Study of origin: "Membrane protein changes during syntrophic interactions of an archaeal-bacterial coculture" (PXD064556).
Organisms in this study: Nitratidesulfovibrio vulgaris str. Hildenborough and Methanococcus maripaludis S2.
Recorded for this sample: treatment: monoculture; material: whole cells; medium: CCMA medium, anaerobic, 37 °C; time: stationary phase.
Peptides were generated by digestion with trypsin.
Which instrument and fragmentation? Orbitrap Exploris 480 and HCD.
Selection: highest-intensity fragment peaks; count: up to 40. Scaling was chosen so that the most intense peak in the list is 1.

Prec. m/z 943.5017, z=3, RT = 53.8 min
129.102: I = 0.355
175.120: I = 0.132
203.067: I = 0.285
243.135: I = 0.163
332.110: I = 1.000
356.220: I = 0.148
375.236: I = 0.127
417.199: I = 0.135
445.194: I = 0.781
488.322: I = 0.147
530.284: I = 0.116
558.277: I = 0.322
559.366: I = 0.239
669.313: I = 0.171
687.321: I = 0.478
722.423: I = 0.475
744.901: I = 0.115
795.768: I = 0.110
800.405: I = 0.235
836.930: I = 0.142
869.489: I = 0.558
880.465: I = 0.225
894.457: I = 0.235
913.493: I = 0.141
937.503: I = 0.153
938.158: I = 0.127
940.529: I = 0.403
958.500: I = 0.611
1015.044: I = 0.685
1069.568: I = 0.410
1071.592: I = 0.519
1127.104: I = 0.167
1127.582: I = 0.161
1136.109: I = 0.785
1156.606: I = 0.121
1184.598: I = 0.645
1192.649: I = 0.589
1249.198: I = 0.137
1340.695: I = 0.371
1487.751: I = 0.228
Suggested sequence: SDELLEIIKDGKFGVDEAFYALSIR [near certain, 99%]
Modified residues: none | Calculated mass: 2827.4644 Da | Error: +6.7 ppm | Explained intensity: 95% | Backbone bonds with an ion: 20 of 24 | Protein match: HEAT repeat protein (MMP1033, Q6LYF8) | Position in protein: 723-747 | Neutral mass: 2827.483 Da | Residues the ladder does not order: S1-D2, G11-K12, G14-V15, S23-I24
Peak assignments: 175.120: y1 | 203.067: b2 | 243.135: internal EL | 332.110: b3 | 356.220: internal ELL | 375.236: y3 | 417.199: a4 | 445.194: b4 | 488.322: y4 | 530.284: a5 | 558.277: b5 | 559.366: y5 | 669.313: b6-H2O | 687.321: b6 | 722.423: y6 | 744.901: b13 2+ | 800.405: b7 | 836.930: y15 2+ | 869.489: y7 | 880.465: b16 2+ | 894.457: y16 2+ | 913.493: b8 | 937.503: parent-H2O 3+ | 940.529: y8 | 958.500: y17 2+ | 1015.044: y18 2+ | 1069.568: y9 | 1071.592: y19 2+ | 1127.104: y20-H2O 2+ | 1127.582: y20-NH3 2+ | 1136.109: y20 2+ | 1156.606: b10 | 1184.598: y10 | 1192.649: y21 2+ | 1249.198: y22 2+ | 1340.695: y12 | 1487.751: y13